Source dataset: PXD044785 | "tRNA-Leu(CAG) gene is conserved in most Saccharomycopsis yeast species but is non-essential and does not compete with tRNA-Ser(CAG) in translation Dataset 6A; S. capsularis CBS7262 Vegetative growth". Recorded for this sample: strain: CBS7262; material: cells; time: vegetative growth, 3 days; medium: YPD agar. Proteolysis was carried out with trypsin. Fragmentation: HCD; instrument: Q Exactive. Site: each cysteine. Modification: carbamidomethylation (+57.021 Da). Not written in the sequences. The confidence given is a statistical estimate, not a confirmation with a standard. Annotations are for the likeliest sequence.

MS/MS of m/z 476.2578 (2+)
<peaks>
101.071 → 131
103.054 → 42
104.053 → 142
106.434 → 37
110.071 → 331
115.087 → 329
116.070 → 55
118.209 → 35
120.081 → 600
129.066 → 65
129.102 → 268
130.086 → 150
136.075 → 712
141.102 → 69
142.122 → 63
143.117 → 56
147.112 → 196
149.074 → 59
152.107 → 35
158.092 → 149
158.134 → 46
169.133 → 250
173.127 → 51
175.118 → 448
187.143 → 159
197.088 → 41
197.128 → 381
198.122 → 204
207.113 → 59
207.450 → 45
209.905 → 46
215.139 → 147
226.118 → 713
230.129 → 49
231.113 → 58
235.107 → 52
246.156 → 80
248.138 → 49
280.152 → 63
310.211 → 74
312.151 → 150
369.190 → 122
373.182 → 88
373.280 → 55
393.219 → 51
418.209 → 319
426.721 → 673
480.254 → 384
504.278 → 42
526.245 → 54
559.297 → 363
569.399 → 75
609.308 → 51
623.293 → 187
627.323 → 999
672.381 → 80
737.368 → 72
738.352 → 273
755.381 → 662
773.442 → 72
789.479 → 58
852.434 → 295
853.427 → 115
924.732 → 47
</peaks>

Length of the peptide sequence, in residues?
A total of 8 residues.

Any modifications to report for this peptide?
The answer is no.

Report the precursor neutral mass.
950.501 Da = 2 × (m/z − 1.00728).

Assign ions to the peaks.
y1 = 175.118, y2 = 246.156, y3 = 393.219, y4 = 480.254, y5 = 627.323, y6 = 755.381, y7 = 852.434, y7^2 = 426.721, b2 = 197.128, y1-17 = 158.092, y5-18 = 609.308, y6-18 = 737.368, y6-17 = 738.352, y6-18^2 = 369.190, y7-17^2 = 418.209, a2 = 169.133, internal-PQ-28 = 198.122, internal-FS-28 = 207.113, internal-PQ = 226.118, internal-FS = 235.107, imm(Q) = 101.071, imm(F) = 120.081

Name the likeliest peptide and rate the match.
VPQFSFAR
Chance of being right: 99%